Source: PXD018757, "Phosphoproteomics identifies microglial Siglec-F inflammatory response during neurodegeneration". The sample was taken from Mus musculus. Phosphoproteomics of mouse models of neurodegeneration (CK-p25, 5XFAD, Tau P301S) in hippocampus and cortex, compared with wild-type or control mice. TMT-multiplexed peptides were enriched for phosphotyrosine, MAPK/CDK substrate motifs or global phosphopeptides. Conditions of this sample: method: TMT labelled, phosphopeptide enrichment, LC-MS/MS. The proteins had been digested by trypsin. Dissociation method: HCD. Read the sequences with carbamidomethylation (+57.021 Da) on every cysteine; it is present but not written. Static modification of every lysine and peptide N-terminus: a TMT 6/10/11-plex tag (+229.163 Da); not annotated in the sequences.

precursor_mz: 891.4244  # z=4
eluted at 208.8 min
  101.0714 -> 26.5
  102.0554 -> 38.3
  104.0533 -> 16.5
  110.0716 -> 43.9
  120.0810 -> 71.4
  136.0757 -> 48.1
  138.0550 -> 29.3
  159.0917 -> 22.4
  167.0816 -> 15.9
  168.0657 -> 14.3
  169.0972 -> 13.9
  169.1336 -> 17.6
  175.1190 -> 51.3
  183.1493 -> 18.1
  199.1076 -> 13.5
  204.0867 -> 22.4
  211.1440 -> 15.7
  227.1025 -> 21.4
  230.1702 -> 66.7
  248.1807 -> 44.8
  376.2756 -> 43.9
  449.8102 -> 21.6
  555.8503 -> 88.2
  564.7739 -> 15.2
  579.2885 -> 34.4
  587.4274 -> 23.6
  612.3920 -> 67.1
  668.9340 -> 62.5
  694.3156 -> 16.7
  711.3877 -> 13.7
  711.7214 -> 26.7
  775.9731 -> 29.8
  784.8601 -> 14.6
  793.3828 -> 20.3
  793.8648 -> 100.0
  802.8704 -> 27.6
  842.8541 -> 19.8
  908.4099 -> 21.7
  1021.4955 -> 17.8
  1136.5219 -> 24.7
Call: KPITPDLLMT[Phospho]PS[Phospho]DQGDVDLDVDFAADR
Chance of being right: 99%
Modifications: phosphorylation on T10 and phosphorylation on S12; Molecular formula: C143[13C]8H244N34[15N]2O56P2S; Error: -2.0 ppm; Intensity explained: 54%; Cleavages seen: 12 of 26; Neutral mass: 3561.668 Da
Identified fragments: 101.0714: Q immonium | 104.0533: M immonium | 120.0810: F immonium | 175.1190: y1 | 183.1493: internal PI-CO | 199.1076: internal TP | 211.1440: internal PI | 230.1702: intact tag | 449.8102: b4²⁺ | 555.8503: b6²⁺ | 579.2885: y5 | 587.4274: b1 | 612.3920: b7²⁺ | 668.9340: b8²⁺ | 694.3156: y6 | 775.9731: b10-H3PO4²⁺ | 793.3828: y7 | 908.4099: y8 | 1021.4955: y9 | 1136.5219: y10